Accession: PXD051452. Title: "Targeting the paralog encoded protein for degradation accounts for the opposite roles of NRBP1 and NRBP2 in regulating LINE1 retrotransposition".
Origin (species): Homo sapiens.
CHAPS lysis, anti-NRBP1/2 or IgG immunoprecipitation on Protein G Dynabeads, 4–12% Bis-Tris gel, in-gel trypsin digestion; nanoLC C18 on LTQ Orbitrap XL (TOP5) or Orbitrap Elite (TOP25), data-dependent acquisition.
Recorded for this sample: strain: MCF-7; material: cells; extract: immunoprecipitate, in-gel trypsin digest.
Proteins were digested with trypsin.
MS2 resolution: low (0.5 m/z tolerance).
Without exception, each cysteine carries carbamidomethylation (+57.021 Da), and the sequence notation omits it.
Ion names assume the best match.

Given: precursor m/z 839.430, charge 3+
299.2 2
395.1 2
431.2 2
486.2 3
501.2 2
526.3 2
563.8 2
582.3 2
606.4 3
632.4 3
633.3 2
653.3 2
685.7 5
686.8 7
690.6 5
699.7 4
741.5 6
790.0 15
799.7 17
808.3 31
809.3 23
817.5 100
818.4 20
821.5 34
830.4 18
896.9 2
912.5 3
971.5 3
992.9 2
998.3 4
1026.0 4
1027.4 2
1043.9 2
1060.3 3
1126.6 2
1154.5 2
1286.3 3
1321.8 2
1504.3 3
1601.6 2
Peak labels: 686.8 y14 2+, 821.5 y16 2+ +RL, 971.5 y19 2+ +DAN, 1126.6 b11-H2O
Proposed peptides:
1. YEPAGGDANRLRRPGGSYPAAAAAK, probability 90%
Modifications: none | Chemical formula: C108H170N36O34 | Theoretical neutral mass: 2515.2680 Da | Explained intensity: 13% | Bond coverage: 3 of 24 | Neutral mass: 2515.268 Da | Residues the ladder does not order: Y1-G6, D7-N9, R10-L11, R12-K25